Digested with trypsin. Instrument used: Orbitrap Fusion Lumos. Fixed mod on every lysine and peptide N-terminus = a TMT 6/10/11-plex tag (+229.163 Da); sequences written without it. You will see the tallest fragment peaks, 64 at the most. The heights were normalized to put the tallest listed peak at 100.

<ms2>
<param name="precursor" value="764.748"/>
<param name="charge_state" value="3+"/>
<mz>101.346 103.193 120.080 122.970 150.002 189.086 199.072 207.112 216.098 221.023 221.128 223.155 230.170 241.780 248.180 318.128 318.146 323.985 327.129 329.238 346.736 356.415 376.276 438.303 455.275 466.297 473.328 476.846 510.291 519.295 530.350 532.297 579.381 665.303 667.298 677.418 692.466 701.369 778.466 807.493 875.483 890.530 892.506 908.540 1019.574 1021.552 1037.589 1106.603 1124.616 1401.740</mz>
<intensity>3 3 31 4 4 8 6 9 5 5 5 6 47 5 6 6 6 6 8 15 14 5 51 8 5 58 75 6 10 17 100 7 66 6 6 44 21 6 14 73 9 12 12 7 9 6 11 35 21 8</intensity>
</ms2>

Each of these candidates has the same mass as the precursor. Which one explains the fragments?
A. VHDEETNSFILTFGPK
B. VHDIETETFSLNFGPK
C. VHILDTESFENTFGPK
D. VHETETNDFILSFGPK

C
Matched b and y ions per candidate: 7 for A, 6 for B, 17 for C and 6 for D.

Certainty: high, 99%
Fragment matches: 120.080 Imm-F, 216.098 int(NT), 230.170 tag ion, 318.128 int(TES), 329.238 b1, 346.736 b4^2+, 376.276 y1, 438.303 a2, 466.297 b2, 473.328 y2, 510.291 b7-H2O^2+, 519.295 b7^2+, 530.350 y3, 579.381 b3, 677.418 y4, 692.466 b4, 778.466 y5, 807.493 b5, 875.483 y6-NH3, 890.530 b6-H2O, 892.506 y6, 908.540 b6, 1019.574 b7-H2O, 1021.552 y7, 1037.589 b7, 1106.603 b8-H2O, 1124.616 b8